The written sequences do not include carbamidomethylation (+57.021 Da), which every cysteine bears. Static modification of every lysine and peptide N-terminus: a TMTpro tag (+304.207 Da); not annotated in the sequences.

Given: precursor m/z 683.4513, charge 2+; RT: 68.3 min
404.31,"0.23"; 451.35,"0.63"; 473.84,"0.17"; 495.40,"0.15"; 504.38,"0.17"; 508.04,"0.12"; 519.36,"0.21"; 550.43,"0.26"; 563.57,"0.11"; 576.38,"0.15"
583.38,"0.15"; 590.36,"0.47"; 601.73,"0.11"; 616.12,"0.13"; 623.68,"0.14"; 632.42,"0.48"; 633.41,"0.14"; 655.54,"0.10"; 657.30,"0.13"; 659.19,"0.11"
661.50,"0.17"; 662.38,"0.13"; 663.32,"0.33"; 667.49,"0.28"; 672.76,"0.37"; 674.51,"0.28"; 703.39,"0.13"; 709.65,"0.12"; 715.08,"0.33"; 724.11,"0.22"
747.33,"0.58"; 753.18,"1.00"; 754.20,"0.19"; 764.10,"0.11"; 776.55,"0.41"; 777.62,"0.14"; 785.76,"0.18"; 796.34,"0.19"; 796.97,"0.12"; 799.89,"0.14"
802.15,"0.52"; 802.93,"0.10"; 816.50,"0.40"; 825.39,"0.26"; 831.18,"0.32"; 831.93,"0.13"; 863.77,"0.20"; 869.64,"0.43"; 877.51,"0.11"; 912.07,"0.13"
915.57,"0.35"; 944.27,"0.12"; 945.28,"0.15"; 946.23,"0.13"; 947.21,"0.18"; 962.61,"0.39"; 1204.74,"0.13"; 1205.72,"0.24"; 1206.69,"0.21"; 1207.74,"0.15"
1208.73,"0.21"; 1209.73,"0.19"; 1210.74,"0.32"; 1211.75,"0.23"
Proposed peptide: VADLLVK
Reliability: good, 95%
Mods: only the fixed ones
Monoisotopic mass: 1364.8888 Da
Intensity explained: 26%
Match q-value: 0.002
From protein: Tudor domain-containing protein 7 (TDRD7, Q8NHU6)
Species: Homo sapiens
Order taken from the database: A2-D3
Matched peaks:
  451.35 y1
  550.43 y2
  663.32 y3
  776.55 y4
  962.61 y6
  404.31 b1
  590.36 b3
  703.39 b4
  816.50 b5
  915.57 b6
  674.51 p-H2O^2+
  777.62 y4 isotope

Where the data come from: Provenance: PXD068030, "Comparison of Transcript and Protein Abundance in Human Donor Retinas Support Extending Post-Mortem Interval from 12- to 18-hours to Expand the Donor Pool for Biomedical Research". The sample analysed here came from Homo sapiens. Experimental condition: material: retina (macular punch inferior to fovea); mixed in multiplex: post-mortem interval 12 h and 18 h, 7 donors; fraction: high pH fraction 33% acetonitrile. Proteins were digested with trypsin. Precursors were fragmented using CID; instrument: Orbitrap Eclipse. Fragment m/z values are accurate only to about 0.5.